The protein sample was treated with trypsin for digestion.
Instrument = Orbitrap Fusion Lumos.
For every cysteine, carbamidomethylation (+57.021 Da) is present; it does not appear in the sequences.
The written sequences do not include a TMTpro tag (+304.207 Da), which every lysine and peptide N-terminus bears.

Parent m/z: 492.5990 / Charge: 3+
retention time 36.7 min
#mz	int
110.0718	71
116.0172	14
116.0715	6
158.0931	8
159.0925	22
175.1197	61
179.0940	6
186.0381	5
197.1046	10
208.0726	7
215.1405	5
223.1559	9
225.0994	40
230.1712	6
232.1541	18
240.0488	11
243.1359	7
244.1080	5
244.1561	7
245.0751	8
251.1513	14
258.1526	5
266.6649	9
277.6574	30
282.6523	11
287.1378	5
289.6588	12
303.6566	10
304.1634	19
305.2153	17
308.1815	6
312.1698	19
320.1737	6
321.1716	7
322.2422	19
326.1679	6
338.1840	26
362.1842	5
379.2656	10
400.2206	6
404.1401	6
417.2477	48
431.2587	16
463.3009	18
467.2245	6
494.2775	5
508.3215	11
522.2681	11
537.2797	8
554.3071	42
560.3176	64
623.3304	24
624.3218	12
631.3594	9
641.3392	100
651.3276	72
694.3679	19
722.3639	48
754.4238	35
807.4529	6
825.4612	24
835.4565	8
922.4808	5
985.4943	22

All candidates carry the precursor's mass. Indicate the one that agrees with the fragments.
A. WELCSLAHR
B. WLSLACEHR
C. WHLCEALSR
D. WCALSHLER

Final answer: D, WCALSHLER.

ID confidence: 0.99
Fragment annotation: [(110.0718, "immonium H"), (158.0931, "y1-NH3"), (159.0925, "immonium W"), (175.1197, "y1"), (197.1046, "internal SH-CO"), (215.1405, "internal LE-CO"), (223.1559, "internal HL-CO"), (225.0994, "internal SH"), (243.1359, "internal LE"), (251.1513, "internal HL"), (277.6574, "y4 2+"), (287.1378, "y2-NH3"), (304.1634, "y2"), (305.2153, "whole tag"), (312.1698, "y5-H2O 2+"), (320.1737, "internal LSH-H2O"), (321.1716, "y5 2+"), (338.1840, "internal LSH"), (400.2206, "y3-NH3"), (417.2477, "y3"), (463.3009, "a1"), (467.2245, "internal SHLE"), (537.2797, "y4-NH3"), (554.3071, "y4"), (623.3304, "a2"), (641.3392, "y5"), (651.3276, "b2"), (694.3679, "a3"), (722.3639, "b3"), (754.4238, "y6"), (807.4529, "y7-H2O"), (825.4612, "y7"), (835.4565, "b4"), (922.4808, "b5"), (985.4943, "y8")]